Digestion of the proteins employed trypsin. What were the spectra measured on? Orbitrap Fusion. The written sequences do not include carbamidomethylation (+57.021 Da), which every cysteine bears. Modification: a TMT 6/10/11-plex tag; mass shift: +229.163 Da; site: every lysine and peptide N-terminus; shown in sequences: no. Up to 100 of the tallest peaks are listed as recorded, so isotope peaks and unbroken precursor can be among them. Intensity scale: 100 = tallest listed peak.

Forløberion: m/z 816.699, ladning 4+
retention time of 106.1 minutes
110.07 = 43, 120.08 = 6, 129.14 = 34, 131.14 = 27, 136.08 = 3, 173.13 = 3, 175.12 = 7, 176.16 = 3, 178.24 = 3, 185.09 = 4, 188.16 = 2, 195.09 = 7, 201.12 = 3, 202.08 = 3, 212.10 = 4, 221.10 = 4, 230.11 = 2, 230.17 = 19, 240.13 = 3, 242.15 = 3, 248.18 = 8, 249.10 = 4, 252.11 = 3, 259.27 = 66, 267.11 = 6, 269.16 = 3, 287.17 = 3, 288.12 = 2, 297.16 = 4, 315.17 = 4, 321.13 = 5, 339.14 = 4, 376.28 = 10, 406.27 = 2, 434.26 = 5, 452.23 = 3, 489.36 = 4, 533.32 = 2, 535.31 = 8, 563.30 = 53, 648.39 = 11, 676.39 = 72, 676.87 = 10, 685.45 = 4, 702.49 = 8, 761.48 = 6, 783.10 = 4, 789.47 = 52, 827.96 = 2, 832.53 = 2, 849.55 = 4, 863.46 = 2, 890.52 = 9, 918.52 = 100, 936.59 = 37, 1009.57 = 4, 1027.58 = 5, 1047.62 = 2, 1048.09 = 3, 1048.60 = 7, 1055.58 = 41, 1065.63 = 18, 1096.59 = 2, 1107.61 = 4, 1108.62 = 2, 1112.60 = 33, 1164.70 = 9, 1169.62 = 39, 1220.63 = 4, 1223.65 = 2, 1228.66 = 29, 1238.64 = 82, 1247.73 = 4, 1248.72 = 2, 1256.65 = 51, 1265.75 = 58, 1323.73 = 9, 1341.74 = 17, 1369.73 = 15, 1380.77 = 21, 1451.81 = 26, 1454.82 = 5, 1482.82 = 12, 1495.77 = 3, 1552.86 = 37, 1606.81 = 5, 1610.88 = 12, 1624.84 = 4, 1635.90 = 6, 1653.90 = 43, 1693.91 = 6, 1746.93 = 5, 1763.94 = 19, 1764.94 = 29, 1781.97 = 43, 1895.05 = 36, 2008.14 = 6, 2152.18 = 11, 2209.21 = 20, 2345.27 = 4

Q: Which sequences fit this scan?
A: GFEIIEHGGSLIQTTADTVESFGIKR
Est. probability: 0.99

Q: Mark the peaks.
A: {"918.52": "b6", "1238.64": "b10-H2O", "676.39": "b4", "1265.75": "y9", "563.30": "b3", "789.47": "b5", "1256.65": "b10", "1653.90": "y13", "1781.97": "y14", "110.07": "Imm-H", "1055.58": "b7", "1169.62": "b9", "1552.86": "y12", "936.59": "y6", "1895.05": "y15", "129.14": "tag reporter", "1112.60": "b8", "1228.66": "a10", "1764.94": "y14-NH3", "131.14": "tag reporter", "1451.81": "y11", "1380.77": "y10", "2209.21": "y19", "230.17": "whole tag", "1763.94": "y14-H2O", "1065.63": "y7", "1341.74": "a11", "1369.73": "b11", "1610.88": "b13", "1482.82": "b12", "648.39": "a4", "2152.18": "y18", "1164.70": "y8", "890.52": "a6", "535.31": "a3", "702.49": "y4", "1048.60": "y7-NH3", "175.12": "y1", "195.09": "int(HG)", "761.48": "a5", "120.08": "Imm-F", "1693.91": "b14-H2O", "1635.90": "y13-H2O", "2008.14": "y16", "267.11": "int(EH)", "1027.58": "a7", "1454.82": "a12", "434.26": "b2", "339.14": "int(HGGS)", "1247.73": "y9-H2O", "315.17": "int(GGSL)", "685.45": "y4-NH3", "212.10": "int(QT-H2O)", "849.55": "y5", "249.10": "int(EH-H2O)", "242.15": "int(IQ)", "202.08": "int(GGS)", "201.12": "int(SL)", "173.13": "int(SL-CO)", "252.11": "int(HGG)", "1048.09": "y17++", "1248.72": "y9-H2O isotope", "533.32": "y7++", "230.11": "int(QT)", "832.53": "y5-NH3", "406.27": "a2", "1096.59": "y19-NH3++", "288.12": "int(TAD)", "1047.62": "y7-H2O", "863.46": "y22+++"}

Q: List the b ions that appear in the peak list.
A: b2, b3, b4, b5, b6, b7, b8, b9, b10, b11, b12 and b13.

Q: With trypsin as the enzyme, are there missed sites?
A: 1 skipped, after K25.

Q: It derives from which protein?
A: Uncharacterized peptidase YqhT (yqhT, P54518), residues 64 to 89.